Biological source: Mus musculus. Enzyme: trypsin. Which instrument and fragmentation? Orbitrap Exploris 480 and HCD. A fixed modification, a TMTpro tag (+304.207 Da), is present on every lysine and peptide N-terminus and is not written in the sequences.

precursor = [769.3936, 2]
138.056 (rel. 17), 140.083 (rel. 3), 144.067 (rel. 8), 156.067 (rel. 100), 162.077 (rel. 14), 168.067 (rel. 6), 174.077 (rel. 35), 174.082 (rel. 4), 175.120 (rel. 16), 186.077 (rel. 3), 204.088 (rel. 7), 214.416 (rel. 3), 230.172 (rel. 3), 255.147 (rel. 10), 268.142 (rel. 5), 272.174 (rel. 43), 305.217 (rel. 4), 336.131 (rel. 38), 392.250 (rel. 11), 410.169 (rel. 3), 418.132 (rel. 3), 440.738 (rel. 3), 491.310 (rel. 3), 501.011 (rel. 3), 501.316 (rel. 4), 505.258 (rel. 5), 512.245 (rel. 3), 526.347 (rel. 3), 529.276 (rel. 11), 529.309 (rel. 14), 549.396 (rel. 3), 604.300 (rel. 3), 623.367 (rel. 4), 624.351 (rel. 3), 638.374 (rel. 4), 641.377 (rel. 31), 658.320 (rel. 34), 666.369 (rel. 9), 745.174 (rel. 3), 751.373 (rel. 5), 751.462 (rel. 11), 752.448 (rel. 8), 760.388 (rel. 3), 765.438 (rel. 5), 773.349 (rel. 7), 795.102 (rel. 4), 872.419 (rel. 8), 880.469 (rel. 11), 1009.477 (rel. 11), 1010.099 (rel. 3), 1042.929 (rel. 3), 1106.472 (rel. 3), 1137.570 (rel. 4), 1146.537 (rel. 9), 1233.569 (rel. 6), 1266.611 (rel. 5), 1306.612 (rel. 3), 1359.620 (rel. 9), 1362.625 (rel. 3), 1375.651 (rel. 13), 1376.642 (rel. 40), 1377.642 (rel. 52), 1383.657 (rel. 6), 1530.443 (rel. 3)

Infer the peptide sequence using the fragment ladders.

Precursor: m/z 769.3936; charge: 2+; neutral mass: 1536.773 Da.

y series, C-terminal end first, starting from the mass of water plus a proton (19.018):
y1 175.120: +156.102 = R
y2 272.174: +97.054 = P
y4 529.276: +257.102 = a gap (could be A + W, or E + Q, in either order)
y5 658.320: +129.044 = E
y6 773.349: +115.029 = D
y7 872.419: +99.070 = V
y8 1009.477: +137.058 = H
y9 1146.537: +137.060 = H
Going from the last y ion to the whole peptide (MH+): 391.24 = S with the terminal +304.21

From the N-terminus, the b series, with one proton (1.007) as its origin:
b1 392.250: +391.243 = S with the terminal +304.21
b2 529.309: +137.059 = H
b3 666.369: +137.060 = H
b4 765.438: +99.069 = V
b5 880.469: +115.031 = D
b7 1137.570: +257.101 = a gap (could be A + W, or E + Q, in either order)
b8 1266.611: +129.041 = E
From the final b ion to the full peptide (MH+, water subtracted): 253.16 = a gap (could be P + R, in either order)

Joining the ladders at b 1137.570 and y 529.276: 128.06 = Q

It matches SHHVDEQEPR, which is 1536.761 Da by calculation.

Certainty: 0.99
Explained peaks:
175.120 → y1
255.147 → y2-NH3
272.174 → y2
305.217 → whole tag
392.250 → b1
440.738 → b5++
501.316 → a2
505.258 → b6++
512.245 → y4-NH3
529.276 → y4
529.309 → b2
638.374 → a3
658.320 → y5
666.369 → b3
760.388 → prec-H2O++
765.438 → b4
773.349 → y6
872.419 → y7
880.469 → b5
1009.477 → y8
1137.570 → b7
1146.537 → y9
1266.611 → b8